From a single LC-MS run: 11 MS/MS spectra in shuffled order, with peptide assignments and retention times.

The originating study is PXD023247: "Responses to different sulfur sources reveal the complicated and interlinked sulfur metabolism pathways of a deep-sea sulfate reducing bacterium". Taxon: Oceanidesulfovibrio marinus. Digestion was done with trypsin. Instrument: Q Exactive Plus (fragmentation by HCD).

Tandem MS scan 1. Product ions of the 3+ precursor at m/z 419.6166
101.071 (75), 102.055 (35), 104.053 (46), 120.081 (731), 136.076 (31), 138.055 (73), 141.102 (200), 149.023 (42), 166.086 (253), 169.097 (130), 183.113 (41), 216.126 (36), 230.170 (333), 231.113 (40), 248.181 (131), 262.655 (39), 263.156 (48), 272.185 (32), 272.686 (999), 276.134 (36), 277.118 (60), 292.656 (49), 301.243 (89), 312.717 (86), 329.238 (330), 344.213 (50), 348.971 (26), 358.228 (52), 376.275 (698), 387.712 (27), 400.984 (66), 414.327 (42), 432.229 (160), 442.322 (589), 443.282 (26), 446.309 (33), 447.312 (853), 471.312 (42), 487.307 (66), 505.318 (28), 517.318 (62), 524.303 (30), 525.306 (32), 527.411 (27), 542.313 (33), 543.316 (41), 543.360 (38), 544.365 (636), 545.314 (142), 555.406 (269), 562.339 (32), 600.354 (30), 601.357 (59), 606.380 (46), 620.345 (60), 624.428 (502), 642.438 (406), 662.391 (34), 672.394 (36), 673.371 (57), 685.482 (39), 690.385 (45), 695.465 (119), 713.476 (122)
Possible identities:
- (tmt)-VIISAPAK(tmt) (prob. 99%)
Peaks accounted for: 141.102 (int(AP-CO)), 169.097 (int(AP)), 230.170 (tag ion), 272.686 (y3 2+), 301.243 (a1), 329.238 (b1), 376.275 (y1), 414.327 (a2), 442.322 (b2), 447.312 (y2), 527.411 (a3), 544.365 (y3), 555.406 (b3), 624.428 (b4-H2O), 642.438 (b4), 685.482 (a5), 695.465 (b5-H2O), 713.476 (b5)
Eluted at 34.4 min

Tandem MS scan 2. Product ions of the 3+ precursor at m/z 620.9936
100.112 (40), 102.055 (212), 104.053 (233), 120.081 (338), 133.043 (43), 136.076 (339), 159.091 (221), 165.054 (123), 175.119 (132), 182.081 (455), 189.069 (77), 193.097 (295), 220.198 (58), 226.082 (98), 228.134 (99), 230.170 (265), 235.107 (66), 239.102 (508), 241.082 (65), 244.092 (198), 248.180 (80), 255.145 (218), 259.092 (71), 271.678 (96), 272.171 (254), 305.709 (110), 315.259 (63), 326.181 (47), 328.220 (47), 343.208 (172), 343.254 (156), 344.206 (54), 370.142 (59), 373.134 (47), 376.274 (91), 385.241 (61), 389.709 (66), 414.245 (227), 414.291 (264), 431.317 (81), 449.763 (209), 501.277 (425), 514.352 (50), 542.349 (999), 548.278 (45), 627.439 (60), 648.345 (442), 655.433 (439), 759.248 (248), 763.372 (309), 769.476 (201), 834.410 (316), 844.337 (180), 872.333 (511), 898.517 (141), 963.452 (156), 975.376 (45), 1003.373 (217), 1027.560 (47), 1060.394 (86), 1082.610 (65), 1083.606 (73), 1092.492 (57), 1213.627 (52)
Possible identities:
- (tmt)-LAQINEEADFSAAPR (prob. 99%)
Peaks accounted for: 102.055 (E immonium), 120.081 (F immonium), 175.119 (y1), 226.082 (int(NE-H2O)), 228.134 (int(IN)), 230.170 (tag ion), 235.107 (int(FS)), 241.082 (int(EE-H2O)), 244.092 (int(NE)), 255.145 (y2-NH3), 259.092 (int(EE)), 272.171 (y2), 315.259 (a1), 326.181 (y3-NH3), 343.208 (y3), 343.254 (b1), 373.134 (int(NEE)), 414.245 (y4), 414.291 (b2), 501.277 (y5), 514.352 (a3), 542.349 (b3), 627.439 (a4), 648.345 (y6), 655.433 (b4), 763.372 (y7), 769.476 (b5), 834.410 (y8), 898.517 (b6), 963.452 (y9), 1027.560 (b7), 1092.492 (y10), 1213.627 (b9)
Eluted at 36.0 min

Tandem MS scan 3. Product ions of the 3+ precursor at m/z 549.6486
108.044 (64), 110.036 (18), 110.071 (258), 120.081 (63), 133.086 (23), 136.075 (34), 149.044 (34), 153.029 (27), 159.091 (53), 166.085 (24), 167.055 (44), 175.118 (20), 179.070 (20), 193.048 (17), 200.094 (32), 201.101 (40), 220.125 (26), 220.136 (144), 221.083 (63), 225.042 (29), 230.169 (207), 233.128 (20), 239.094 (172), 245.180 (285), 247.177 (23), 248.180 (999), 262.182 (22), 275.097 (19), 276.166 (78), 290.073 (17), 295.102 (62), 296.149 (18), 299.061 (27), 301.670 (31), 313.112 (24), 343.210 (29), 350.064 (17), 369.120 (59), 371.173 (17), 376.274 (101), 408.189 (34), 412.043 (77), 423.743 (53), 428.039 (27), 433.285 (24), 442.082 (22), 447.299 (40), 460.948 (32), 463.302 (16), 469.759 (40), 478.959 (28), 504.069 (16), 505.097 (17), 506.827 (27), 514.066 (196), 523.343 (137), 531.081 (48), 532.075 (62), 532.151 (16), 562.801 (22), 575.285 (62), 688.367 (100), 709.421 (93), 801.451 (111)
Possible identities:
- (tmt)-SEELIHWFK(tmt) (prob. 99%)
Peaks accounted for: 110.071 (H immonium), 120.081 (F immonium), 159.091 (W immonium), 230.169 (tag ion), 376.274 (y1), 423.743 (y4 2+), 469.759 (b6 2+), 523.343 (y2), 562.801 (b7 2+), 575.285 (b3), 688.367 (b4), 709.421 (y3), 801.451 (b5)
Eluted at 58.2 min

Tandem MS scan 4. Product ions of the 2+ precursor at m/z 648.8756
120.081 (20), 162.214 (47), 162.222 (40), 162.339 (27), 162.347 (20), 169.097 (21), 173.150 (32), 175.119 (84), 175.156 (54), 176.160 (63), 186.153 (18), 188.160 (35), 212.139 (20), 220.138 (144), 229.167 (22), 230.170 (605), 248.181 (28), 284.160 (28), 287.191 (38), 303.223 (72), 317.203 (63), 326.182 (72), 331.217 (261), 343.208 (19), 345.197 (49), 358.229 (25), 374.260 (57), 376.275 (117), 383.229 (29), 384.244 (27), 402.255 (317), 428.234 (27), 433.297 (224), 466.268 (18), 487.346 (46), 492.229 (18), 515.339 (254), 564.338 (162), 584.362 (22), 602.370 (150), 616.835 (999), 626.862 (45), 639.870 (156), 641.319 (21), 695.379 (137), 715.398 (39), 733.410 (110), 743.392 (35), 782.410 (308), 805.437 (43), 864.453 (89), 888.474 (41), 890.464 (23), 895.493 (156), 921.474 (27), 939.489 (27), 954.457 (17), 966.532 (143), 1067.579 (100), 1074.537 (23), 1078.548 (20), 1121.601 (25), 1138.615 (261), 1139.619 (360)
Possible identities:
- (tmt)-TALSMMGK(tmt) (prob. 99%)
Peaks accounted for: 230.170 (tag ion), 303.223 (a1), 331.217 (b1), 374.260 (a2), 376.275 (y1), 384.244 (b2-H2O), 402.255 (b2), 433.297 (y2), 487.346 (a3), 515.339 (b3), 564.338 (y3), 584.362 (b4-H2O), 602.370 (b4), 639.870 (prec-H2O 2+), 695.379 (y4), 715.398 (b5-H2O), 733.410 (b5), 782.410 (y5), 864.453 (b6), 895.493 (y6), 921.474 (b7), 966.532 (y7)
Eluted at 34.7 min

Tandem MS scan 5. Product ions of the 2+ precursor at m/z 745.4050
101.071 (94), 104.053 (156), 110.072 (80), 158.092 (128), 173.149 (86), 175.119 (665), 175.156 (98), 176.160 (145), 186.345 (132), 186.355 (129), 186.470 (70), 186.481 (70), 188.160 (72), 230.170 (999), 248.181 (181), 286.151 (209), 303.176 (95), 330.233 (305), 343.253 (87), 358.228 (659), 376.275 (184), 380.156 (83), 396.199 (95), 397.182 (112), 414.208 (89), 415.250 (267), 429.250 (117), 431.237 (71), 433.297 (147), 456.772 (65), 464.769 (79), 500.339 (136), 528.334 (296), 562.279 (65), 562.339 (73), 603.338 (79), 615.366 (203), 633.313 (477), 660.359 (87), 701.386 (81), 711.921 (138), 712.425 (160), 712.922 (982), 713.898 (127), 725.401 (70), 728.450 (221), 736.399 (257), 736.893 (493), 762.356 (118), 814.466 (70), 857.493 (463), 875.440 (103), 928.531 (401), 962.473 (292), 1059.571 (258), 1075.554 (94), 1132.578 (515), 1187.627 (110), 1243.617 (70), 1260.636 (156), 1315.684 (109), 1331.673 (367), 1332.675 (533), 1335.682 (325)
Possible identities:
- (tmt)-QGLSLEAMQQR (prob. 99%)
Peaks accounted for: 101.071 (Q immonium), 104.053 (M immonium), 158.092 (y1-NH3), 175.119 (y1), 230.170 (tag ion), 286.151 (y2-NH3), 303.176 (y2), 330.233 (a1), 358.228 (b1), 414.208 (y3-NH3), 415.250 (b2), 431.237 (y3), 500.339 (a3), 528.334 (b3), 562.279 (y4), 615.366 (b4), 633.313 (y5), 728.450 (b5), 736.399 (prec-H2O 2+), 736.893 (prec-NH3 2+), 762.356 (y6), 857.493 (b6), 875.440 (y7), 928.531 (b7), 962.473 (y8), 1059.571 (b8), 1075.554 (y9), 1132.578 (y10), 1187.627 (b9), 1315.684 (b10)
Eluted at 29.3 min

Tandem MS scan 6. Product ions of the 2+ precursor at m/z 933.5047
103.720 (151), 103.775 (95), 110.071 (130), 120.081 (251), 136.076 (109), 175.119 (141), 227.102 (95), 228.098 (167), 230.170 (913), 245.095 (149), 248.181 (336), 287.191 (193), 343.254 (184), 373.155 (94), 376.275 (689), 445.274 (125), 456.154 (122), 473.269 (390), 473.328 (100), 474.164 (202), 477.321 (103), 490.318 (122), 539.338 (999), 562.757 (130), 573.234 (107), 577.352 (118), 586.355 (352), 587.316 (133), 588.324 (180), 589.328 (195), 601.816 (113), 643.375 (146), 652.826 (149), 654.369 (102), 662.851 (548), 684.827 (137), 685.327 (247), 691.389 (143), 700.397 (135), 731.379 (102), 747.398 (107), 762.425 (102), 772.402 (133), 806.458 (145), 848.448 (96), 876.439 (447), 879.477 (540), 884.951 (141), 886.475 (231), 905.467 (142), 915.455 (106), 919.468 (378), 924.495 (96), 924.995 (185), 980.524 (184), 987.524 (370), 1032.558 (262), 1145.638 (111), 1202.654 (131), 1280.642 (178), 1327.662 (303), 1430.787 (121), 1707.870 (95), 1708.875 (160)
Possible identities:
- (tmt)-GWIGGWTPQDYK(tmt) (prob. 99%)
Peaks accounted for: 136.076 (Y immonium), 230.170 (tag ion), 287.191 (b1), 376.275 (y1), 445.274 (a2), 473.269 (b2), 539.338 (y2), 586.355 (b3), 643.375 (b4), 654.369 (y3), 700.397 (b5), 879.477 (y5), 886.475 (b6), 924.495 (prec-H2O 2+), 924.995 (prec-NH3 2+), 980.524 (y6), 987.524 (b7), 1280.642 (y9), 1327.662 (b10)
Eluted at 47.1 min

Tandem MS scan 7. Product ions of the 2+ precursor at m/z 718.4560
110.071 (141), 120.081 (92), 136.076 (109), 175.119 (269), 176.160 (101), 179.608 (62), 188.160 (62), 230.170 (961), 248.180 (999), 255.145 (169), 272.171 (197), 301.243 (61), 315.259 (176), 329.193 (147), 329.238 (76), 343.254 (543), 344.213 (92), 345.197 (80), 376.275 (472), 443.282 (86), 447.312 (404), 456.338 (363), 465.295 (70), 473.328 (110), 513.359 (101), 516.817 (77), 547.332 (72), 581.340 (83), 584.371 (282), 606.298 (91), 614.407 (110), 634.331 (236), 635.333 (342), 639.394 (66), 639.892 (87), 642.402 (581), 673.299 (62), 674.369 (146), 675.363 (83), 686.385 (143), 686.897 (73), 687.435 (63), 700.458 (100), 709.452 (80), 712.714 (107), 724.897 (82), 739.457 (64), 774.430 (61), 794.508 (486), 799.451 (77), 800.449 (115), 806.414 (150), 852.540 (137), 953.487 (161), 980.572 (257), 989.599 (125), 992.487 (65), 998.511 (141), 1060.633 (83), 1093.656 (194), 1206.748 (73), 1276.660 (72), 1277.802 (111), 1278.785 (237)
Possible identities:
- (tmt)-LIGEPIHAK(tmt) (prob. 99%)
Peaks accounted for: 110.071 (H immonium), 230.170 (tag ion), 315.259 (a1), 343.254 (b1), 376.275 (y1), 447.312 (y2), 456.338 (b2), 513.359 (b3), 547.332 (y8 2+), 584.371 (y3), 614.407 (a4), 642.402 (b4), 709.452 (prec-H2O 2+), 739.457 (b5), 794.508 (y5), 852.540 (b6), 980.572 (y7), 989.599 (b7), 1060.633 (b8), 1093.656 (y8)
Eluted at 30.1 min

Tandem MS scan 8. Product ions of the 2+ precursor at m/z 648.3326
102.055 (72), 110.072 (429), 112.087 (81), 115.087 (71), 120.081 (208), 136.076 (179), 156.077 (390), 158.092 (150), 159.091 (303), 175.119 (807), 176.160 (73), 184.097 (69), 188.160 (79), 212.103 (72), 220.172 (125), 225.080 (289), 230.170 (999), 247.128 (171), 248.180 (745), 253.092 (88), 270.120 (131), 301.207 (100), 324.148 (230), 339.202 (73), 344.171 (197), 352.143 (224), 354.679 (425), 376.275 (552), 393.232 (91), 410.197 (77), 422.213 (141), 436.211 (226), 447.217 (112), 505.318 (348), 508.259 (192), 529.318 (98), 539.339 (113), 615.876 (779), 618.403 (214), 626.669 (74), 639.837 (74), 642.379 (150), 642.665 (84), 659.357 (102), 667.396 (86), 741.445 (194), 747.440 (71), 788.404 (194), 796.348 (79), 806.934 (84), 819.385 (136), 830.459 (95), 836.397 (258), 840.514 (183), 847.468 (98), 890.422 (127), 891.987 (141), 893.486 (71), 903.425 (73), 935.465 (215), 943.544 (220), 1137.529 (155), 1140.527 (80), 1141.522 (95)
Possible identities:
- (tmt)-YDEGAAVWR (prob. 99%)
Peaks accounted for: 102.055 (E immonium), 112.087 (R-NH3 immonium), 136.076 (Y immonium), 158.092 (y1-NH3), 159.091 (W immonium), 175.119 (y1), 230.170 (tag ion), 344.171 (y2-NH3), 393.232 (b1), 508.259 (b2), 659.357 (y6), 788.404 (y7), 836.397 (b6), 903.425 (y8), 935.465 (b7)
Eluted at 27.5 min

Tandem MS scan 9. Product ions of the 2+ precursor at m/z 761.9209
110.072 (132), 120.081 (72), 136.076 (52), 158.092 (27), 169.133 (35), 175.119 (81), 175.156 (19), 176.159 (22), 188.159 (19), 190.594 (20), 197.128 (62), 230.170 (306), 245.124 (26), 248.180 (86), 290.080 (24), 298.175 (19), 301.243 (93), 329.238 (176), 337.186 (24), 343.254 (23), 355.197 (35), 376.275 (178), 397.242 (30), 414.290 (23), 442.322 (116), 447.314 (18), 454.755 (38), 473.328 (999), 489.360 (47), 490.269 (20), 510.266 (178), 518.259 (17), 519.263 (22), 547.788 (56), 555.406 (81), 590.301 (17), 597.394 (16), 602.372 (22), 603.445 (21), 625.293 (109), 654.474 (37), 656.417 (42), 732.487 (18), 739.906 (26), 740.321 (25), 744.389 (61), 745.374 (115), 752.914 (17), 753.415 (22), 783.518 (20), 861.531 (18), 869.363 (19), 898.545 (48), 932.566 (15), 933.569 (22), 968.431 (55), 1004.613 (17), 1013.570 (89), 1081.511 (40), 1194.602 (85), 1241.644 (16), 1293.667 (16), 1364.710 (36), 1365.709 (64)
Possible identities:
- (tmt)-VLIVEDDFTSR (prob. 99%)
Peaks accounted for: 120.081 (F immonium), 158.092 (y1-NH3), 175.119 (y1), 230.170 (tag ion), 245.124 (y2-NH3), 301.243 (a1), 329.238 (b1), 442.322 (b2), 510.266 (y4), 555.406 (b3), 625.293 (y5), 654.474 (b4), 740.321 (y6), 752.914 (prec-H2O 2+), 753.415 (prec-H2O 2+ isotope), 783.518 (b5), 869.363 (y7), 898.545 (b6), 968.431 (y8), 1013.570 (b7), 1081.511 (y9), 1194.602 (y10)
Eluted at 44.6 min

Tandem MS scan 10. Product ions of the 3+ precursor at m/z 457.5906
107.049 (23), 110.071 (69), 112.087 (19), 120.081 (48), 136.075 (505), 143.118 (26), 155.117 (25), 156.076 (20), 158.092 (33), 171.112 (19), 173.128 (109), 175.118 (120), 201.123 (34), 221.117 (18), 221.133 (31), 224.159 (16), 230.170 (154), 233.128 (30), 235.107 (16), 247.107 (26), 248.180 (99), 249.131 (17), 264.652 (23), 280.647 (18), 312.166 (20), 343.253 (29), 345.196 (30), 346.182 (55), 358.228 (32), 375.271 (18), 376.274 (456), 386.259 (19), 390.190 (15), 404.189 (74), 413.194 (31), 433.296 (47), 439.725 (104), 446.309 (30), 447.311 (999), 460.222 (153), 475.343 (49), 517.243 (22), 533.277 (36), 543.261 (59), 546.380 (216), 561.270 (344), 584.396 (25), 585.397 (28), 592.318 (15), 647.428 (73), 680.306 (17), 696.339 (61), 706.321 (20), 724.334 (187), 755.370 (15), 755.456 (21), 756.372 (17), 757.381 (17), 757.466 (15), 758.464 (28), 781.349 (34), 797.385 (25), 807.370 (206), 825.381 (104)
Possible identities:
- (tmt)-DDTYTVAK(tmt) (prob. 99%)
Peaks accounted for: 136.075 (Y immonium), 143.118 (int(VA-CO)), 171.112 (int(VA)), 173.128 (int(TV-CO)), 201.123 (int(TV)), 224.159 (y2 2+), 230.170 (tag ion), 345.196 (b1), 376.274 (y1), 447.311 (y2), 460.222 (b2), 533.277 (a3), 543.261 (b3-H2O), 546.380 (y3), 561.270 (b3), 647.428 (y4), 696.339 (a4), 706.321 (b4-H2O), 724.334 (b4), 797.385 (a5), 807.370 (b5-H2O), 825.381 (b5)
Eluted at 21.6 min

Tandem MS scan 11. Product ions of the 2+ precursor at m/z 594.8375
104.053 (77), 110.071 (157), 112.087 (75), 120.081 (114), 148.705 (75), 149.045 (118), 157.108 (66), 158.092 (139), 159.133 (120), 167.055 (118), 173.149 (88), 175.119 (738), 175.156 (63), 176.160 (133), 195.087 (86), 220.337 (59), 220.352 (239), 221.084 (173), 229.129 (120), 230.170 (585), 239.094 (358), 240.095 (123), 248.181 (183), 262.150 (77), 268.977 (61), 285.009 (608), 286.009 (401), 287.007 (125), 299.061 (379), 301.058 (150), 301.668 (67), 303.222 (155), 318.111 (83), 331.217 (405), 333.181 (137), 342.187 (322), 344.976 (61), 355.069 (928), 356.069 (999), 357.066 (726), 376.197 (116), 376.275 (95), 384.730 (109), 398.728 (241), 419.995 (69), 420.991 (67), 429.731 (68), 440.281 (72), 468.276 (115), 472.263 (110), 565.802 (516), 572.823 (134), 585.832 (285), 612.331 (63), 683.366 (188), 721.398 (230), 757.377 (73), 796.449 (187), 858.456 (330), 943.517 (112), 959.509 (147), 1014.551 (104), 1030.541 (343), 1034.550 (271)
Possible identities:
- (tmt)-THGSALFAR (prob. 99%)
Peaks accounted for: 110.071 (H immonium), 112.087 (R-NH3 immonium), 120.081 (F immonium), 157.108 (y1-H2O), 158.092 (y1-NH3), 175.119 (y1), 229.129 (y2-NH3), 230.170 (tag ion), 303.222 (a1), 331.217 (b1), 333.181 (b5-H2O 2+), 342.187 (b5 2+), 376.197 (y3-NH3), 398.728 (b6 2+), 429.731 (y8 2+), 440.281 (a2), 468.276 (b2), 472.263 (b7 2+), 585.832 (prec-H2O 2+), 612.331 (b4), 683.366 (b5), 721.398 (y7), 796.449 (b6), 858.456 (y8), 943.517 (b7), 1014.551 (b8)
Eluted at 16.7 min